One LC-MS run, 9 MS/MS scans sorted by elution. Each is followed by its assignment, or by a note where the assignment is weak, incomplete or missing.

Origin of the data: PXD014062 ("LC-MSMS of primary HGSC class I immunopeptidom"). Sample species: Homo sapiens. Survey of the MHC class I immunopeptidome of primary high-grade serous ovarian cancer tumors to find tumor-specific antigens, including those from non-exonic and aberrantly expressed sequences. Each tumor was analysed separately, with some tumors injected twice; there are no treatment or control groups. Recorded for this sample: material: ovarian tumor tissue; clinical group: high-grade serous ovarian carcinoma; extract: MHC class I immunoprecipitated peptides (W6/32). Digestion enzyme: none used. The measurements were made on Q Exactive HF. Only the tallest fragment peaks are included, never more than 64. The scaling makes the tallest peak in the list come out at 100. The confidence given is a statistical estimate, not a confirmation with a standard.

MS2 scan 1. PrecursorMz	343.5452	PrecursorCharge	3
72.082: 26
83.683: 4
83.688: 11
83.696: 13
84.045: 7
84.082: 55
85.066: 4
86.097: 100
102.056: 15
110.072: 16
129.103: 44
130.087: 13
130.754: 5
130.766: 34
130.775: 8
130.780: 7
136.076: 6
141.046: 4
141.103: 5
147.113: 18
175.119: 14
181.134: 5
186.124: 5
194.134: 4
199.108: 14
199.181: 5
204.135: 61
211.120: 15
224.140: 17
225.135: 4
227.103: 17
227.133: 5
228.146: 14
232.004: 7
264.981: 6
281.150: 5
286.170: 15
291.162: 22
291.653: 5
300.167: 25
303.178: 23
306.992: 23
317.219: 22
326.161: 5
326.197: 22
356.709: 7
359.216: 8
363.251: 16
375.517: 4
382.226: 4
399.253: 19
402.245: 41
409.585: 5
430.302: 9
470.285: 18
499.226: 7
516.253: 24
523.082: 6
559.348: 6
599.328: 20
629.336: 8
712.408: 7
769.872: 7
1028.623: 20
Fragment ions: y1 147.113, y2 204.135, y3 317.219, y4 430.302, y5 559.348, b2 228.146, b4 470.285, b5 599.328, b5^2 300.167, b6 712.408, b6^2 356.709, y1-H2O 129.103, y1-NH3 130.087, y2-H2O 186.124, b2-NH3 211.120, b4-NH3^2 227.133, b5-H2O^2 291.162, b5-NH3^2 291.653, precursor 1028.623, E-H2O immonium 84.045, K-NH3 immonium 84.082, L/I immonium 86.097, E immonium 102.056
Rank 1: ARNKELIGK (0.98)
Chemical formula: C44H81N15O13
Organism: Homo sapiens

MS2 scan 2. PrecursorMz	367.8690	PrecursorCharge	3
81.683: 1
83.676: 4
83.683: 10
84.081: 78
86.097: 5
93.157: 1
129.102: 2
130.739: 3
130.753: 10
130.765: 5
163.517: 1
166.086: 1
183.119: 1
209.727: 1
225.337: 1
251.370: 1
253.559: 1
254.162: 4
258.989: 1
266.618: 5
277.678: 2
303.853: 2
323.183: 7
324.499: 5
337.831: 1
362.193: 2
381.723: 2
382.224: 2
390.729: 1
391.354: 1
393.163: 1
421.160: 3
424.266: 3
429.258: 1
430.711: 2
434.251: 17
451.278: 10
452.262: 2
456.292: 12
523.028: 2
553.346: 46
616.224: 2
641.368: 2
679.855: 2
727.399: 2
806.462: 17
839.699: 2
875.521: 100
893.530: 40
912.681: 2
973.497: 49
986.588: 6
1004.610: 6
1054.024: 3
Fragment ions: none made
Rank 1: unknown

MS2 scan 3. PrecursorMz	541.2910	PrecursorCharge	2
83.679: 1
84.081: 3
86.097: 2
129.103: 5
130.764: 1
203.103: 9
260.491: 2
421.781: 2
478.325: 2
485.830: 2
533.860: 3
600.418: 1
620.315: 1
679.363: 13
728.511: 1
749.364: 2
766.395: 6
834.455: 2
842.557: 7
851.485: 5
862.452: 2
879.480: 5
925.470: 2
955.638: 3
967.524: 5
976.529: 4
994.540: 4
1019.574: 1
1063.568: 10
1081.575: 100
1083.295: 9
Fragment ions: y2 203.103, y9 925.470, b6 679.363, b7 766.395, b8 879.480, b9 976.529, b7-NH3 749.364, b8-NH3 862.452, a8 851.485, precursor 1081.575, L/I immonium 86.097
Rank 1: RPRPGDSLPS (0.95)
Chemical formula: C45H76N16O15
Organism: Homo sapiens

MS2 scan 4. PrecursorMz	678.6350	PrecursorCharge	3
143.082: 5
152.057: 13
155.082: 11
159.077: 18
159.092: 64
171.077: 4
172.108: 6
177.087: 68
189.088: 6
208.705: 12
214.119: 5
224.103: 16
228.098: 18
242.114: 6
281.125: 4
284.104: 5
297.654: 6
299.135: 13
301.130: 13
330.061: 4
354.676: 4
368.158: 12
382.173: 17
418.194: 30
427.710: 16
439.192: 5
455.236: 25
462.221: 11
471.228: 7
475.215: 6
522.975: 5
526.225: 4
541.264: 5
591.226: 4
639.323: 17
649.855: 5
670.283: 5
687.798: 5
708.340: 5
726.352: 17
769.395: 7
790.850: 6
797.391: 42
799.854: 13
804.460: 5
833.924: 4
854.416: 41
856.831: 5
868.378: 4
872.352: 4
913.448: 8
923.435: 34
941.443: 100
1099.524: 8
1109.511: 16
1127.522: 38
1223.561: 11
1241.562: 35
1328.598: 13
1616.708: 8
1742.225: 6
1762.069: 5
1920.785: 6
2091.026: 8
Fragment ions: y2 177.087, y5 418.194, y6 475.215, b4 455.236, b6 639.323, b7 726.352, b8 797.391, b9 854.416, b9^2 427.710, b10 941.443, b10^2 471.228, b11 1127.522, b12 1241.562, b13 1328.598, b17 1616.708, y2-H2O 159.077, b7-H2O 708.340, b7-H2O^2 354.676, b10-H2O 923.435, b10-H2O^2 462.221, b11-H2O 1109.511, b12-H2O 1223.561, b17-H2O^2 799.854, a8 769.395, a10 913.448, a11 1099.524, int(GP) 155.082, int(ST-H2O) 171.077, int(ST) 189.088, int(SGP-H2O) 224.103, int(SGP) 242.114, int(NPS-H2O) 281.125, int(NPS) 299.135, int(WN) 301.130, W immonium 159.092
Rank 1: SPRNPSSAGSWNSGSSGPGSTG (0.99)
Chemical formula: C81H124N28O34
Organism: Homo sapiens

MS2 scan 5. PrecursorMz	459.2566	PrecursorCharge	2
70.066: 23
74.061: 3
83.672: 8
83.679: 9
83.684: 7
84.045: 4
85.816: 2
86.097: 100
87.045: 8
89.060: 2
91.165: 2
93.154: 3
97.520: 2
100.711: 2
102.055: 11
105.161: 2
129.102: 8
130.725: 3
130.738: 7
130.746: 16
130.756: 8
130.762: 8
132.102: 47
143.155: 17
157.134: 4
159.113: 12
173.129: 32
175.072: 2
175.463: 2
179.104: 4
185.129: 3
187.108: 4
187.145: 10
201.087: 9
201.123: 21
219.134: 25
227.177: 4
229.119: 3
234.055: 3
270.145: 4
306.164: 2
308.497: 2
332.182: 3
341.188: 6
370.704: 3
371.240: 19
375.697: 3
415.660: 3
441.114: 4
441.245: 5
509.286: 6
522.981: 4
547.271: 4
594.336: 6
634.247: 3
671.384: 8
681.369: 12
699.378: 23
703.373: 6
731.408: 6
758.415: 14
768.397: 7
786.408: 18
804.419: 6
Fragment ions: y1 132.102, y2 219.134, y3 306.164, y6 547.271, y7 703.373, y8 804.419, b3 371.240, b7 699.378, b8 786.408, y2-H2O 201.123, b6-H2O 594.336, b7-H2O 681.369, b7-H2O^2 341.188, b8-H2O 768.397, a2 187.145, a7 671.384, a8 758.415, int(SS) 175.072, P immonium 70.066, T immonium 74.061, L/I immonium 86.097
Rank 1: LTRPGSSSL (0.95)
Chemical formula: C38H68N12O14
Organism: Homo sapiens

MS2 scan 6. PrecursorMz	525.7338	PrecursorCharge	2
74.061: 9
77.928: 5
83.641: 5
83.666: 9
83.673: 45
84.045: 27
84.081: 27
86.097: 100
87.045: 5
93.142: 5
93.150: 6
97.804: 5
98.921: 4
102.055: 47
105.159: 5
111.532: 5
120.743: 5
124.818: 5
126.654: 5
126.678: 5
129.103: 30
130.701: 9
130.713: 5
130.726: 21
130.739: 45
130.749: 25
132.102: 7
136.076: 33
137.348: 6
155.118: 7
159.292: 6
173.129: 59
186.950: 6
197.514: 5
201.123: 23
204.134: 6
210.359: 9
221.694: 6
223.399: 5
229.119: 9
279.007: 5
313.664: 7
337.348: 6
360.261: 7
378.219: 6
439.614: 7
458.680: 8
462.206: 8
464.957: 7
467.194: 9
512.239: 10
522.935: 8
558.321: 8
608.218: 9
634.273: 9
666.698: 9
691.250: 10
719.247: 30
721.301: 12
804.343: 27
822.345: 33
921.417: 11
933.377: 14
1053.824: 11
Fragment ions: none made
Rank 1: no reliable match

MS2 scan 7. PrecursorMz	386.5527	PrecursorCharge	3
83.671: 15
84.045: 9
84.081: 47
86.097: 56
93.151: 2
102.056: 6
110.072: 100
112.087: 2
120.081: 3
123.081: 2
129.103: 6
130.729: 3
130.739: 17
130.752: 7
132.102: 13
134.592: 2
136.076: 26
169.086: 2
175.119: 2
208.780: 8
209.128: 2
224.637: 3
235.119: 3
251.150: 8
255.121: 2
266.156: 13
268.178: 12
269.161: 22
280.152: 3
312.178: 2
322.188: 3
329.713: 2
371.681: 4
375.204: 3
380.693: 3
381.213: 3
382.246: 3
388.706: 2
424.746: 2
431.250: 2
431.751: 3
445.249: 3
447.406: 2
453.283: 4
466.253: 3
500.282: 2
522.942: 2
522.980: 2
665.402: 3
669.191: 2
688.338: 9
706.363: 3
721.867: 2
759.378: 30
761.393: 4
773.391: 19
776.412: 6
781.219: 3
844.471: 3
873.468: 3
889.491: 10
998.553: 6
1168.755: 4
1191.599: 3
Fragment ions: y1 132.102, y2 269.161, y3 382.246, y4 453.283, b3^2 224.637, b6 776.412, b6^2 388.706, b7 889.491, b7^2 445.249, y2-H2O 251.150, b2-NH3 268.178, b2-NH3^2 134.592, b4-NH3^2 280.152, b5-NH3 688.338, b6-NH3 759.378, int(ALH) 322.188, E-H2O immonium 84.045, K-NH3 immonium 84.081, L/I immonium 86.097, E immonium 102.056, H immonium 110.072, R-NH3 immonium 112.087, Y immonium 136.076
Rank 1: KRYQEALHL (0.95)
Chemical formula: C52H84N16O14
Organism: Homo sapiens

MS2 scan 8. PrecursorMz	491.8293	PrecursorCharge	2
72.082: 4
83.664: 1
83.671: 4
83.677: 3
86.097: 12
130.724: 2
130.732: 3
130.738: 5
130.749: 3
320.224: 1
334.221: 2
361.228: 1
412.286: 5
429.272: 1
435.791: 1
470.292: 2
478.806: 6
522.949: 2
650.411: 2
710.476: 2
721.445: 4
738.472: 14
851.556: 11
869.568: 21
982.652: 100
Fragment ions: none made
Rank 1: not identified

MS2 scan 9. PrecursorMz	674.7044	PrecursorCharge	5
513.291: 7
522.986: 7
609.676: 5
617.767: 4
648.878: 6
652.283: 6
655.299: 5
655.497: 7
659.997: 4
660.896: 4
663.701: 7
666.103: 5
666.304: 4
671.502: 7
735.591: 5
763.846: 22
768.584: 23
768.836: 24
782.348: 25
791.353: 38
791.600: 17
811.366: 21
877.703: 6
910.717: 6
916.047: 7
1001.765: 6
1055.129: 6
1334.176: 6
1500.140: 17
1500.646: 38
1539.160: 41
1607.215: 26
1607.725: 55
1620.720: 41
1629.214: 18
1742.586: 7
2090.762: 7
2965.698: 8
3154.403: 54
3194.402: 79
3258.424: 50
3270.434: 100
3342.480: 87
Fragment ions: none made
Rank 1: no reliable match